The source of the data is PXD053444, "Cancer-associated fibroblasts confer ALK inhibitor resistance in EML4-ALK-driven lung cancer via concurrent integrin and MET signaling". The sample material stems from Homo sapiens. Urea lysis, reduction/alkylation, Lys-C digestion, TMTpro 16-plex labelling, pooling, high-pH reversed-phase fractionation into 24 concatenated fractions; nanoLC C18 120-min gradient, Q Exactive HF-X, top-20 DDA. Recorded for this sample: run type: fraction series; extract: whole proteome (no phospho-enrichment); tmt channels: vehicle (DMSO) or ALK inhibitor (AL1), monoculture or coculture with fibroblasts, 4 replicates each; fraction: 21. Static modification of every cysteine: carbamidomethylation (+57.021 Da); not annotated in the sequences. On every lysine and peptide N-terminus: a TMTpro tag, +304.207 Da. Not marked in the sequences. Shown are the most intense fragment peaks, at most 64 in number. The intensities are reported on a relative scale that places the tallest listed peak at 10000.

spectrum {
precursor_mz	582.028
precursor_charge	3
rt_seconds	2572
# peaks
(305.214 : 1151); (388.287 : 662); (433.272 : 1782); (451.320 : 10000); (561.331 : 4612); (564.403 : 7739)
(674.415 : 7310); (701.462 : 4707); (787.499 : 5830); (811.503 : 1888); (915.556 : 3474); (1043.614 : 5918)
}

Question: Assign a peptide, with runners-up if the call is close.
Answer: QQLLQQHIK
Confidence: high, 99%

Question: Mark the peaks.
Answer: whole tag (305.21); b1 (433.27); y1 (451.32); b2 (561.33); y2 (564.40); b3 (674.42); y3 (701.46); b4 (787.50); b5 (915.56); b6 (1043.61)

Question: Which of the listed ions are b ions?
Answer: b1, b2, b3, b4, b5 and b6.